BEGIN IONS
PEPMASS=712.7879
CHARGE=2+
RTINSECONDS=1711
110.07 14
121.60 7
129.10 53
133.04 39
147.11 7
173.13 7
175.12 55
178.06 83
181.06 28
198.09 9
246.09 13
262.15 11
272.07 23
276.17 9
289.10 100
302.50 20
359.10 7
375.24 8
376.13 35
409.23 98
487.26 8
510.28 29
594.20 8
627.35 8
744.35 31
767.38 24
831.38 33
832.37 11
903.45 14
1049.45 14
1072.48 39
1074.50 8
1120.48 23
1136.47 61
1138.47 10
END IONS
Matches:
- C(+57.02)QSW(+31.99)SSM(+15.99)TPHR - 0.90
Mods: carbamidomethylation on C1, dioxidation on W4 and oxidation on M7 | Calculated mass: 1423.5609 Da | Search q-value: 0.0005 | Order taken from the database: C1-Q2, S6-M7, P9-H10
Matched peaks: y1+ (175.12) | y3+ (409.23) | y4+ (510.28) | y6+ (744.35) | y7+ (831.38) | y8+ (1049.45) | y9+ (1136.47) | b2+ (289.10) | b3+ (376.13) | b4+ (594.20) | y7-CH4SO+ (767.38) | y9-CH4SO+ (1072.48) | b2-NH3+ (272.07) | b3-NH3+ (359.10) | a1+ (133.04) | immonium H (110.07)

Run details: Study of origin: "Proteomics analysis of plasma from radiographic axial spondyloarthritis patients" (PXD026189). Derived from Homo sapiens. The sample: material: depleted plasma; treatment: adalimumab; clinical group: axial spondyloarthritis, non-responder. Enzyme used for proteolysis: trypsin. For these measurements the instrument was Q Exactive HF.